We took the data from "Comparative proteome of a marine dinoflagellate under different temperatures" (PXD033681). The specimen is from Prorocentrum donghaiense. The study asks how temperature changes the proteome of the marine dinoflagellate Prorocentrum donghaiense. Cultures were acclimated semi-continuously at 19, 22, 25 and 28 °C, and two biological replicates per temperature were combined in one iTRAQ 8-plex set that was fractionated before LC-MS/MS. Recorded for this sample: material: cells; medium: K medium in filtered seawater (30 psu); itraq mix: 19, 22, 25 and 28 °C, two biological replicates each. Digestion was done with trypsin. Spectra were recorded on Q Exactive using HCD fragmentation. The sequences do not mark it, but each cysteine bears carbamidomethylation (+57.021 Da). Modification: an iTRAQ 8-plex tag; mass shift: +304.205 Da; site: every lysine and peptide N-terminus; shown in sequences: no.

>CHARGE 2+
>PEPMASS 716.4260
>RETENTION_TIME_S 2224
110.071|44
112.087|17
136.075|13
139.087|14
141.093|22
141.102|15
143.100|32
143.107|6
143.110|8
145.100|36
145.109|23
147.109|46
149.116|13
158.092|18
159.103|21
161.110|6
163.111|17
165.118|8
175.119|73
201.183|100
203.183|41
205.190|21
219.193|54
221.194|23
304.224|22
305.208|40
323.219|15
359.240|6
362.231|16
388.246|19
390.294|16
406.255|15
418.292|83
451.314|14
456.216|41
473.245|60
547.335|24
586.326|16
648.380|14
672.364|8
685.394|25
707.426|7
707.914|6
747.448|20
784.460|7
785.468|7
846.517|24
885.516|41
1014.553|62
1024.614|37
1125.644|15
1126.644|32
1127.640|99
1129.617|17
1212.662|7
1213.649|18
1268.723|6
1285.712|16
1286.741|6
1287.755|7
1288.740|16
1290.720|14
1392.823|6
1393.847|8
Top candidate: IETVVIPSNR
Probability correct: 0.99
Competing matches: none
Modifications: only the fixed ones; Calculated monoisotopic mass: 1430.8400 Da; Precursor error: -1.8 ppm
Peak identities: imm(R-NH3) 112.087, y1-NH3 158.092, y1 175.119, cleaved tag 305.208, a1 390.294, b1 418.292, y4-NH3 456.216, y4 473.245, b2 547.335, y5 586.326, b3 648.380, y6 685.394, precursor-NH3^2 707.914, b4 747.448, y7 784.460, y7 isotope 785.468, b5 846.517, y8 885.516, y9 1014.553